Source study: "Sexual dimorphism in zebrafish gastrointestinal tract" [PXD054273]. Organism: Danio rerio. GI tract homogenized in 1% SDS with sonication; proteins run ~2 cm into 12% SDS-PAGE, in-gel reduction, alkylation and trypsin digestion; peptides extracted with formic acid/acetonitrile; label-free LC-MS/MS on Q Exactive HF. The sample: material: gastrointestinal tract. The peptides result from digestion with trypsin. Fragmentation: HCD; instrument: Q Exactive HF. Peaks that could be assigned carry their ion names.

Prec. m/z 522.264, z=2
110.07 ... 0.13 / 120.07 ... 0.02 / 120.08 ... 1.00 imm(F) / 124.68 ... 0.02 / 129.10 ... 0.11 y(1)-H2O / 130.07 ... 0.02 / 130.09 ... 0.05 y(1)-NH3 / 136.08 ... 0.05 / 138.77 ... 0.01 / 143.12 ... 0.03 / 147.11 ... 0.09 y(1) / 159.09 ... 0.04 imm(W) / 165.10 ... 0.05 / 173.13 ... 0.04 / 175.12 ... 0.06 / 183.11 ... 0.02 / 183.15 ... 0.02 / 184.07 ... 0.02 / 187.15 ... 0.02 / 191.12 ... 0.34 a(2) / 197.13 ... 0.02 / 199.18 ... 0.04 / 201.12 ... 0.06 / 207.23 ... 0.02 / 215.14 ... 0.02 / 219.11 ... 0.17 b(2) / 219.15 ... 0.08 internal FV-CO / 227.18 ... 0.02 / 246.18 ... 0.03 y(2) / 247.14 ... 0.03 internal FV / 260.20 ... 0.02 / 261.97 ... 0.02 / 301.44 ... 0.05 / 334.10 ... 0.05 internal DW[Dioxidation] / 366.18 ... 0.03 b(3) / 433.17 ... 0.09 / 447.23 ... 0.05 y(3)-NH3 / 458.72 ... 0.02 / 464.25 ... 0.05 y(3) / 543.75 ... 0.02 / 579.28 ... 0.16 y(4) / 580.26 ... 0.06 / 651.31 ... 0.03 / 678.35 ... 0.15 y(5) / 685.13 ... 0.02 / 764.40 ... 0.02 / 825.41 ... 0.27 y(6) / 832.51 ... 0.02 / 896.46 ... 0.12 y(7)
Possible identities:
* FAFVDW[Dioxidation]VK (0.90)
Molecular formula: C52H70N10O13
Monoisotopic mass: 1042.5124 Da
Matched intensity: 73%
Bond coverage: 7 of 7
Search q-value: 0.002
Organism: Danio rerio
Neutral mass: 1042.513 Da
Order not shown by the fragments: none